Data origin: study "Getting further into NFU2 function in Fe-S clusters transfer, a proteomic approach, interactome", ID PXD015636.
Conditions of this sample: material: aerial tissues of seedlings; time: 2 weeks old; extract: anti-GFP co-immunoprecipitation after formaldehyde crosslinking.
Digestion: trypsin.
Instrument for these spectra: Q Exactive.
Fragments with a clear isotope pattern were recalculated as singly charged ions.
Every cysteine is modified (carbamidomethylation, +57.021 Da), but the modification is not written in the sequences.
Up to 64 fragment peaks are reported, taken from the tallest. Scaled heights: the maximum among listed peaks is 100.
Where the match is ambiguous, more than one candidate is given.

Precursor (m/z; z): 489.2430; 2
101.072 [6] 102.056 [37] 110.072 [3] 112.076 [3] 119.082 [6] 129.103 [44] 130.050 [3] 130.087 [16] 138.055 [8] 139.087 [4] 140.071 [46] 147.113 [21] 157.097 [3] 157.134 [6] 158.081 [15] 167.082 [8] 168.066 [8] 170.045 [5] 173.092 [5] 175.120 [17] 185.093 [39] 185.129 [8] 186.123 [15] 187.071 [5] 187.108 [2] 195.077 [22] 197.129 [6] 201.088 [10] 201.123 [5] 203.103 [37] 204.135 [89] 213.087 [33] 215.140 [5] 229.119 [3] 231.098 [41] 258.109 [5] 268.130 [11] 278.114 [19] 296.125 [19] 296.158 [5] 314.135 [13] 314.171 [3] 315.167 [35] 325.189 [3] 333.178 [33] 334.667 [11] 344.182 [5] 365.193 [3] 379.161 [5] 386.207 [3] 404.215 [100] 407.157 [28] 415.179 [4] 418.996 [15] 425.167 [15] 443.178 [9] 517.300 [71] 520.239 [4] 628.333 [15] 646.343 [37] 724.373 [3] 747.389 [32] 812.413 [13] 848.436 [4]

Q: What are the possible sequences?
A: ETTEIAEGK
Conf.: confident
Could also be: none close

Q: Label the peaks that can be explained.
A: 147.113 = y1, 204.135 = y2, 333.178 = y3, 404.215 = y4, 517.300 = y5, 646.343 = y6, 747.389 = y7, 848.436 = y8, 231.098 = b2, 129.103 = y1-H2O, 130.087 = y1-NH3, 186.123 = y2-H2O, 187.108 = y2-NH3, 315.167 = y3-H2O, 386.207 = y4-H2O, 628.333 = y6-H2O, 365.193 = y7-H2O(2+), 213.087 = b2-H2O, 314.135 = b3-H2O, 443.178 = b4-H2O, 102.056 = a1, 203.103 = a2, 157.134 = internal IA-CO, 173.092 = internal AE-CO, 185.129 = internal IA, 187.071 = internal EG, 201.088 = internal AE, 258.109 = internal AEG, 314.171 = internal EIA, 344.182 = internal TEI

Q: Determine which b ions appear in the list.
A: b2.

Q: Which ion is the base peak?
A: The peak at m/z 404.215 is y4: the last 4 residues (AEGK), charge 1+.

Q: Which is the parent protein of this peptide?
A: Sedoheptulose-1,7-bisphosphatase, chloroplastic (At3g55800, P46283), residues 251 to 259 (not unique: other genes encoding it, 1).